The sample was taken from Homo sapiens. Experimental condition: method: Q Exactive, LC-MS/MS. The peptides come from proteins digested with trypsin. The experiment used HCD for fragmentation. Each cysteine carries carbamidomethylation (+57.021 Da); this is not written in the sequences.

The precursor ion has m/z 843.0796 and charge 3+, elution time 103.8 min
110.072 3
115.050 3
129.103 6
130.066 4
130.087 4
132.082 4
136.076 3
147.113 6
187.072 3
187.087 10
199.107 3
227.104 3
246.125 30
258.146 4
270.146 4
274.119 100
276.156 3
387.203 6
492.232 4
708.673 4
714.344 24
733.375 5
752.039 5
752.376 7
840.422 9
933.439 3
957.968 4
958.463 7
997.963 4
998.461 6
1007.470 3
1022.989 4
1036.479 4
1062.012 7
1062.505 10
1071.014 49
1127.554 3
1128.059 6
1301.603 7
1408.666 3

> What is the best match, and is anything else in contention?
SWIPEGVVRSN(+0.98)GHASTDQLSEEK
Est. probability: 99%
Other contenders: none

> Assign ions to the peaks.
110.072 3 imm H
115.050 3 unassigned
129.103 6 y1-H2O
130.066 4 unassigned
130.087 4 y1-NH3
132.082 4 unassigned
136.076 3 unassigned
147.113 6 y1
187.072 3 int. EG
187.087 10 unassigned
199.107 3 int. PE-CO
227.104 3 int. PE
246.125 30 a2
258.146 4 y2-H2O
270.146 4 unassigned
274.119 100 b2
276.156 3 y2
387.203 6 b3
492.232 4 y4
708.673 4 unassigned
714.344 24 y20 3+
733.375 5 y6
752.039 5 y21 3+
752.376 7 y21 3+ isotope
840.422 9 b16 2+
933.439 3 unassigned
957.968 4 y18 2+
958.463 7 y18 2+ isotope
997.963 4 unassigned
998.461 6 unassigned
1007.470 3 unassigned
1022.989 4 unassigned
1036.479 4 y9
1062.012 7 b20 2+
1062.505 10 y20-NH3 2+
1071.014 49 y20 2+
1127.554 3 y21 2+
1128.059 6 y21 2+ isotope
1301.603 7 y12
1408.666 3 unassigned